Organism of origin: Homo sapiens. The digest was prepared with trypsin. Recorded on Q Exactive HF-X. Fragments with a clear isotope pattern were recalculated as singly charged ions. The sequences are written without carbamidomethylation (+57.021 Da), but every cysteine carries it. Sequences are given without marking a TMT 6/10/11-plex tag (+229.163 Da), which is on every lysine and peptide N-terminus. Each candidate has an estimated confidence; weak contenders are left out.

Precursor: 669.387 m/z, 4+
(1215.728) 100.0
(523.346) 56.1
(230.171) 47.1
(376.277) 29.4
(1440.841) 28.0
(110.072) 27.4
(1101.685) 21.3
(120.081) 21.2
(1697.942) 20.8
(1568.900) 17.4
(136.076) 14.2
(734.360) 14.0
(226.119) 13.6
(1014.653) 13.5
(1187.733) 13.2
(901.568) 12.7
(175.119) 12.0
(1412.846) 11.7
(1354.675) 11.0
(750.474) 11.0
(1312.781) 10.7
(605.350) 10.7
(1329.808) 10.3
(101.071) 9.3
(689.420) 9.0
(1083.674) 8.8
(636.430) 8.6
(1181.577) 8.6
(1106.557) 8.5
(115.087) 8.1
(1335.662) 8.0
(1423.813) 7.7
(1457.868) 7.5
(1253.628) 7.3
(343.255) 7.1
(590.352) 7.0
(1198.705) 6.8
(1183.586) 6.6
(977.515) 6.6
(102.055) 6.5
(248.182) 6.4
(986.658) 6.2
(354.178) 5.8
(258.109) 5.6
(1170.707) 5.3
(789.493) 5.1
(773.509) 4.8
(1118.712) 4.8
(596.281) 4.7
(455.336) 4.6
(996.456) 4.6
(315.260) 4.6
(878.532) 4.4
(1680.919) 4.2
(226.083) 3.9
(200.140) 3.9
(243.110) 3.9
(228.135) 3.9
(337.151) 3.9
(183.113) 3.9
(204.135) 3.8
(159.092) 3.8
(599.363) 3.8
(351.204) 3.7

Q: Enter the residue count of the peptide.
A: Residue count: 16.

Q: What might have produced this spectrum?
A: WKQLSNPQQEVQNIFK (confidence 0.99)

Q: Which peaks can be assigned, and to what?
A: 101.071 is imm Q, 102.055 is imm E, 120.081 is imm F, 159.092 is imm W, 200.140 is internal VQ-CO, 226.119 is internal PQ, 228.135 is internal VQ, 230.171 is cleaved tag, 243.110 is internal QN, 258.109 is internal QE, 354.178 is internal PQQ, 376.277 is y(1), 523.346 is y(2), 599.363 is b(6)-H2O++, 636.430 is y(3), 750.474 is y(4), 773.509 is b(2), 878.532 is y(5), 901.568 is b(3), 986.658 is a(4), 1014.653 is b(4), 1083.674 is b(5)-H2O, 1101.685 is b(5), 1187.733 is a(6), 1198.705 is b(6)-NH3, 1215.728 is b(6), 1312.781 is b(7), 1412.846 is a(8), 1423.813 is b(8)-NH3, 1440.841 is b(8), 1568.900 is b(9), 1680.919 is b(10)-NH3, 1697.942 is b(10)

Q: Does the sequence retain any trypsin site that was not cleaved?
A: After K2; 1 in total.

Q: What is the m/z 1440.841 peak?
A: mz=1440.841; ion=b(8); description=the first 8 residues (WKQLSNPQ), charge 1+

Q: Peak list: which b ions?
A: b2, b3, b4, b5, b6, b7, b8, b9 and b10.

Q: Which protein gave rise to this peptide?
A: AP-2 complex subunit alpha-2 (AP2A2, O94973), residues 841 to 856.